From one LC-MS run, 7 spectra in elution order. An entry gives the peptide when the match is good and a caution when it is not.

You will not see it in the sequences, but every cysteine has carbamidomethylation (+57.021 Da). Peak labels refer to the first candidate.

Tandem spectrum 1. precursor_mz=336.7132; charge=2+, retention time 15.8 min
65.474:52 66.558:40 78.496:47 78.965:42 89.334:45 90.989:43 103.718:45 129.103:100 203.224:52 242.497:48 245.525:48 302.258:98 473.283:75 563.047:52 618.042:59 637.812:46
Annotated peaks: none
Possible sequences: {"KGGGVVR": "60%"}
Precursor neutral mass: 671.412 Da

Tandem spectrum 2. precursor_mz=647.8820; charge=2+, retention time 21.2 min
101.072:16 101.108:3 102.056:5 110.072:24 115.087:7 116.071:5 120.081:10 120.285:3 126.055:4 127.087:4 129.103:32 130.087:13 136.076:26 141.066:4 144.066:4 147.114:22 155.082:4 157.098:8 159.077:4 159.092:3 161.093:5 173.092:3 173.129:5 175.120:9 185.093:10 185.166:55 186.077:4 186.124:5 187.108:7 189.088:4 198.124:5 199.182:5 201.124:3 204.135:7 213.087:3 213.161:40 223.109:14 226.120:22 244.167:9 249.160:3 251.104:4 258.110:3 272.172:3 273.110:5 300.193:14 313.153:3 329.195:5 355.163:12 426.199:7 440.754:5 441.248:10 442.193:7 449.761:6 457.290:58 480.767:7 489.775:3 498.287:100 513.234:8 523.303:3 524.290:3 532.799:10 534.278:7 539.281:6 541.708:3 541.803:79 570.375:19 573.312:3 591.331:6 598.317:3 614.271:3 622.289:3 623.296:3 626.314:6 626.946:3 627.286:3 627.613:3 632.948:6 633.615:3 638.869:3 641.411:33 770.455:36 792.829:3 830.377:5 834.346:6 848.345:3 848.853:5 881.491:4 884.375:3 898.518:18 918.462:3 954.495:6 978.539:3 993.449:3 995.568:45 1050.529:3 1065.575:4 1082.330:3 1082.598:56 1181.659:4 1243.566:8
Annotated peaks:
m/z 147.114: y1
m/z 457.290: y4
m/z 570.375: y5
m/z 641.411: y6
m/z 770.455: y7
m/z 898.518: y8
m/z 449.761: y8^2
m/z 995.568: y9
m/z 498.287: y9^2
m/z 1082.598: y10
m/z 541.803: y10^2
m/z 1181.659: y11
m/z 213.161: b2
m/z 300.193: b3
m/z 129.103: y1-H2O
m/z 130.087: y1-NH3
m/z 881.491: y8-NH3
m/z 440.754: y8-H2O^2
m/z 441.248: y8-NH3^2
m/z 978.539: y9-NH3
m/z 489.775: y9-NH3^2
m/z 1065.575: y10-NH3
m/z 532.799: y10-H2O^2
m/z 185.166: a2
m/z 638.869: prec-H2O^2
m/z 127.087: PG-CO internal
m/z 155.082: PG internal
m/z 157.098: SP-CO internal
m/z 185.093: SP internal
m/z 187.108: VS internal
m/z 198.124: PQ-CO internal
m/z 226.120: PQ internal
m/z 258.110: QE internal
m/z 313.153: SPQ internal
m/z 355.163: PQE internal
m/z 426.199: PQEA internal
m/z 442.193: SPQE internal
m/z 539.281: PQEAL internal
m/z 101.072: immonium Q
m/z 101.108: immonium K
m/z 102.056: immonium E
Possible sequences: {"IVSPQEALPGRK": "98%"}
Mass error: +6.9 ppm
Precursor neutral mass: 1293.749 Da

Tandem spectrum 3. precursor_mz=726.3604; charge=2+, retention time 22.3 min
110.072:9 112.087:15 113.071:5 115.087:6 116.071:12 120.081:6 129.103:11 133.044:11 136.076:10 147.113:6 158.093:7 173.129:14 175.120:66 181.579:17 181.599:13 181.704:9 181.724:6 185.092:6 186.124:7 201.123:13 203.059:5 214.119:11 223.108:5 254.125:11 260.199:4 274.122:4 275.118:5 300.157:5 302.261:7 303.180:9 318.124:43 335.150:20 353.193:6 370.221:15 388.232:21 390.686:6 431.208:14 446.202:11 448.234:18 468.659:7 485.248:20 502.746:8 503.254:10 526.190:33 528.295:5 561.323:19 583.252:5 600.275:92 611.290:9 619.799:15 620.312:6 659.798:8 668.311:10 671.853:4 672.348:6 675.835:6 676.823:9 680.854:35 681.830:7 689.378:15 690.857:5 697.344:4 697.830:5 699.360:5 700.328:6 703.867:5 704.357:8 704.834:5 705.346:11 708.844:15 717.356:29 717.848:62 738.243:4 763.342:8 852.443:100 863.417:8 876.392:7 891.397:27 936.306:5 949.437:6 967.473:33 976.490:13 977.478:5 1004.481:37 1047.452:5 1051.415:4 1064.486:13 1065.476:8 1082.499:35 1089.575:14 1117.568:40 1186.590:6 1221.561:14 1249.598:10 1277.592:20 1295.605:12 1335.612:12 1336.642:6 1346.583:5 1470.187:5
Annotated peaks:
m/z 175.120: y1
m/z 335.150: y2
m/z 448.234: y3
m/z 561.323: y4
m/z 689.378: y5
m/z 852.443: y6
m/z 967.473: y7
m/z 1082.499: y8
m/z 619.799: y9^2
m/z 676.823: y10^2
m/z 214.119: b2
m/z 370.221: b3
m/z 485.248: b4
m/z 600.275: b5
m/z 763.342: b6
m/z 891.397: b7
m/z 446.202: b7^2
m/z 1004.481: b8
m/z 502.746: b8^2
m/z 1117.568: b9
m/z 1277.592: b10
m/z 158.093: y1-NH3
m/z 318.124: y2-NH3
m/z 431.208: y3-NH3
m/z 672.348: y5-NH3
m/z 1064.486: y8-H2O
m/z 1065.476: y8-NH3
m/z 1221.561: y9-NH3
m/z 611.290: y9-NH3^2
m/z 1335.612: y10-NH3
m/z 668.311: y10-NH3^2
m/z 353.193: b3-NH3
m/z 583.252: b5-NH3
m/z 186.124: a2
m/z 976.490: a8
m/z 1089.575: a9
m/z 1249.598: a10
m/z 717.356: prec-H2O^2
m/z 717.848: prec-NH3^2
m/z 274.122: LC internal
m/z 112.087: immonium R-NH3
m/z 133.044: immonium C(cam)
m/z 136.076: immonium Y
Possible sequences: {"VNRDDYQLLCR": "99%"}
Mass error: +5.2 ppm
Precursor neutral mass: 1450.706 Da

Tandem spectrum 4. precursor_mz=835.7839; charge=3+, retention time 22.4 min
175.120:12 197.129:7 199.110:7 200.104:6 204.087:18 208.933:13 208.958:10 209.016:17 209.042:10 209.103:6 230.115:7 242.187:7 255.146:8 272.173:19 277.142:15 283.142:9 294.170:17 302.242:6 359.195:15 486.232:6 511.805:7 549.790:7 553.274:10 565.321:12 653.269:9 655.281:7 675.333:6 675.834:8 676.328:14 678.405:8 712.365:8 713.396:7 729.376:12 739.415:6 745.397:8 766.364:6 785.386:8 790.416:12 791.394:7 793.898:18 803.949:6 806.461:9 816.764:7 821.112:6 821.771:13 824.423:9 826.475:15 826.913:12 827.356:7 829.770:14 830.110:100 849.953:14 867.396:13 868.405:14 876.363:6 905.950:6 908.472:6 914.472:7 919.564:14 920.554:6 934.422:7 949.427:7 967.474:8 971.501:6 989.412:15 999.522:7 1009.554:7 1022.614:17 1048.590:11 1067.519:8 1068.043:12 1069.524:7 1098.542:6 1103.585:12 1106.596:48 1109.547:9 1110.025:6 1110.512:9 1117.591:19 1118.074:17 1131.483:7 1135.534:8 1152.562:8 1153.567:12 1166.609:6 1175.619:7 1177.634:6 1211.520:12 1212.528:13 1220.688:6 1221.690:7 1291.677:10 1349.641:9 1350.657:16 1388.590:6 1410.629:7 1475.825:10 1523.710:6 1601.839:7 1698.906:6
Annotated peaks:
m/z 175.120: y1
m/z 272.173: y2
m/z 565.321: y5
m/z 678.405: y6
m/z 806.461: y7
m/z 919.564: y8
m/z 1048.590: y9
m/z 1177.634: y10
m/z 1291.677: y11
m/z 1601.839: y14
m/z 1698.906: y15
m/z 849.953: y15^2
m/z 1106.596: y19^2
m/z 294.170: b2
m/z 729.376: b12^2
m/z 793.898: b13^2
m/z 914.472: b15^2
m/z 999.522: b17^2
m/z 1068.043: b18^2
m/z 1117.591: b19^2
m/z 255.146: y2-NH3
m/z 971.501: y17-NH3^2
m/z 1175.619: y20-H2O^2
m/z 277.142: b2-NH3
m/z 790.416: b6-NH3
m/z 1098.542: b9-NH3
m/z 549.790: b9-NH3^2
m/z 785.386: b13-NH3^2
m/z 905.950: b15-NH3^2
m/z 829.770: prec-H2O^3
m/z 830.110: prec-NH3^3
m/z 197.129: VP internal
Possible sequences: {"HRPRPYPPNVNEEIQIGHVPR": "99%"}
Mass error: +6.0 ppm
Precursor neutral mass: 2504.330 Da

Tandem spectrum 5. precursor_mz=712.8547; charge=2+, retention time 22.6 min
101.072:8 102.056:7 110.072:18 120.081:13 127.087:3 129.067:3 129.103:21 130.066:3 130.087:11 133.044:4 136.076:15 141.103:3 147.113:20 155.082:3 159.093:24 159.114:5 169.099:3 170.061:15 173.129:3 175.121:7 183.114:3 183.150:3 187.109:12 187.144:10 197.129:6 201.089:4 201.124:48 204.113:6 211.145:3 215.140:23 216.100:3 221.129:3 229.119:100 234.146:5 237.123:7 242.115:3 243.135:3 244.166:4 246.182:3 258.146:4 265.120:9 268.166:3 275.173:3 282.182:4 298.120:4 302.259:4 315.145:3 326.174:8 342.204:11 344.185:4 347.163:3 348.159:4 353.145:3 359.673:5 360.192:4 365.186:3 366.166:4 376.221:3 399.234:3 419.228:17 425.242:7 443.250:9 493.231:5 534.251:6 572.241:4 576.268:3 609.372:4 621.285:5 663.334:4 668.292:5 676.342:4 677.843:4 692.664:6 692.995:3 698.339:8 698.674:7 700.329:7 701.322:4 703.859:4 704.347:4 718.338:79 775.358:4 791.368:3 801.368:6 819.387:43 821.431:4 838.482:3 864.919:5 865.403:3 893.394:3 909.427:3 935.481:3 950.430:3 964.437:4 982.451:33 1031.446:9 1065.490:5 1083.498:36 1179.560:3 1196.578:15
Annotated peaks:
m/z 147.113: y1
m/z 275.173: y2
m/z 419.228: y4
m/z 534.251: y5
m/z 621.285: y6
m/z 718.338: y7
m/z 359.673: y7^2
m/z 819.387: y8
m/z 982.451: y9
m/z 1083.498: y10
m/z 1196.578: y11
m/z 229.119: b2
m/z 342.204: b3
m/z 443.250: b4
m/z 129.103: y1-H2O
m/z 130.087: y1-NH3
m/z 258.146: y2-NH3
m/z 700.329: y7-H2O
m/z 964.437: y9-H2O
m/z 1065.490: y10-H2O
m/z 1179.560: y11-NH3
m/z 425.242: b4-H2O
m/z 201.124: a2
m/z 187.144: IT-CO internal
m/z 197.129: IT-H2O internal
m/z 215.140: IT internal
m/z 216.100: SQ internal
m/z 237.123: TY-CO internal
m/z 243.135: EI internal
m/z 265.120: TY internal
m/z 326.174: EIT-H2O internal
m/z 344.185: EIT internal
m/z 348.159: TYT-H2O internal
m/z 366.166: TYT internal
m/z 101.072: immonium Q
m/z 102.056: immonium E
m/z 136.076: immonium Y
Possible sequences: {"VEITYTPSDGSQK": "99%"}
Mass error: +8.2 ppm
Precursor neutral mass: 1423.695 Da

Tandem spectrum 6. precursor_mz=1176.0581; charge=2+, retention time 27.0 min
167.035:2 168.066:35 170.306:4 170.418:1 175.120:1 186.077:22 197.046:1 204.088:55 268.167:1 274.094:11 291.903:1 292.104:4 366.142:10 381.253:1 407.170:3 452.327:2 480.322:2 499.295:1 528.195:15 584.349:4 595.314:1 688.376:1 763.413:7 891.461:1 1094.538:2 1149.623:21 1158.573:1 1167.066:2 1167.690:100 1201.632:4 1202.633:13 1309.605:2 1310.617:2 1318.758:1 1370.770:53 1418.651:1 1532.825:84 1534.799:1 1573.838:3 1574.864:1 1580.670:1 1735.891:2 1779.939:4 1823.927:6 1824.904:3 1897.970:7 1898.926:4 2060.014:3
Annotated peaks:
m/z 584.349: b6
m/z 1318.758: b13
m/z 1202.633: b12-NH3
m/z 1167.066: prec-H2O^2
Possible sequences: {"LSGKPTHVNVSVVM[Oxidation]AEADGTCY": "60%"}
Precursor neutral mass: 2350.102 Da

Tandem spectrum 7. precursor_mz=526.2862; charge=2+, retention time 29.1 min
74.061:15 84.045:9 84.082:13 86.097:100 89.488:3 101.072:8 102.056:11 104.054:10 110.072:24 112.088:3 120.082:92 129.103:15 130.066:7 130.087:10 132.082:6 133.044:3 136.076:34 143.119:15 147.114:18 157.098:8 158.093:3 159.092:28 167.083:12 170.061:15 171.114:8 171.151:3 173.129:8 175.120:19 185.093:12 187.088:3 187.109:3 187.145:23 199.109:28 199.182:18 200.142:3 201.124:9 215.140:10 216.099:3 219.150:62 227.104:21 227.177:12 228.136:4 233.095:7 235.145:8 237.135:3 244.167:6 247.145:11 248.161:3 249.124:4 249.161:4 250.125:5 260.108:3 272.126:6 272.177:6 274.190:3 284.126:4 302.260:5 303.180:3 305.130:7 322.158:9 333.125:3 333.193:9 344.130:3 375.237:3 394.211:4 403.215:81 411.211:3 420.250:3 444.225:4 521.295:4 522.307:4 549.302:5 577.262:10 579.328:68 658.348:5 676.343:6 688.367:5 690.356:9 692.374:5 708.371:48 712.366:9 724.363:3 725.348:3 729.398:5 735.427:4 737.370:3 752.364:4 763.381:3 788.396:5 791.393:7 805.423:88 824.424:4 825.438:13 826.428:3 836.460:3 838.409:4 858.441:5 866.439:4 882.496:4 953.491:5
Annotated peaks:
m/z 175.120: y1
m/z 274.190: y2
m/z 375.237: y3
m/z 522.307: y4
m/z 579.328: y5
m/z 708.371: y6
m/z 805.423: y7
m/z 403.215: y7^2
m/z 247.145: b2
m/z 158.093: y1-NH3
m/z 690.356: y6-H2O
m/z 788.396: y7-NH3
m/z 394.211: y7-H2O^2
m/z 219.150: a2
m/z 284.126: PEG internal
m/z 74.061: immonium T
m/z 84.045: immonium E-H2O
m/z 102.056: immonium E
m/z 112.088: immonium R-NH3
m/z 120.082: immonium F
Possible sequences: {"FVPEGFTVR": "99%"}
Mass error: +7.6 ppm
Precursor neutral mass: 1050.558 Da

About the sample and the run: The sample under study is from Equus caballus. Sample conditions: material: airway mucus from bronchoalveolar lavage fluid; extract: Alcian Blue precipitated mucus pellet, FASP tryptic digest. Protease used: trypsin. Run on Q Exactive HF, fragmented with HCD.